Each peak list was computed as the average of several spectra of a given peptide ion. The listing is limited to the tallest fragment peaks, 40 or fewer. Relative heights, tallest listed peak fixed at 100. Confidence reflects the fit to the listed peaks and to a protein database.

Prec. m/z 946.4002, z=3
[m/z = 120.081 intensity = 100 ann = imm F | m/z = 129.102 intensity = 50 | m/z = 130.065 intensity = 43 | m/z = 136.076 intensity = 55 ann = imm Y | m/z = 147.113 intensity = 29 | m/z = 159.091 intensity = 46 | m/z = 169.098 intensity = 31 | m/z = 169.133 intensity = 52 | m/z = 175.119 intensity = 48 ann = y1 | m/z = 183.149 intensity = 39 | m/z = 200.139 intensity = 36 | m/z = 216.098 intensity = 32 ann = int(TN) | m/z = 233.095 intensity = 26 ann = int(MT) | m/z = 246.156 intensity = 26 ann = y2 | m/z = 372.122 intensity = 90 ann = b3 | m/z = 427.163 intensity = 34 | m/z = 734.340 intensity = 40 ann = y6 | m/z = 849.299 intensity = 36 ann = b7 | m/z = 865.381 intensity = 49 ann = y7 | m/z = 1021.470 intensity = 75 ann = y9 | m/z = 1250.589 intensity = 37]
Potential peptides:
1) C[+39.9949]DLMTNMVFEFTDTQGVMGMHYAR - 0.90
Modified residues: cyclised carbamidomethylation on C1; Explained intensity: 59%; Backbone bonds with an ion: 7 of 23; Protein: Glycine--tRNA ligase beta subunit (glyS, P00961); Protein positions: 395-418; Species: Escherichia coli; Residues whose order the peaks leave open: C1-L3, M4-M7, V8-Q15, G16-V17, G19-Y22

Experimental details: Organism of origin: Escherichia coli. Peptides were fragmented with HCD.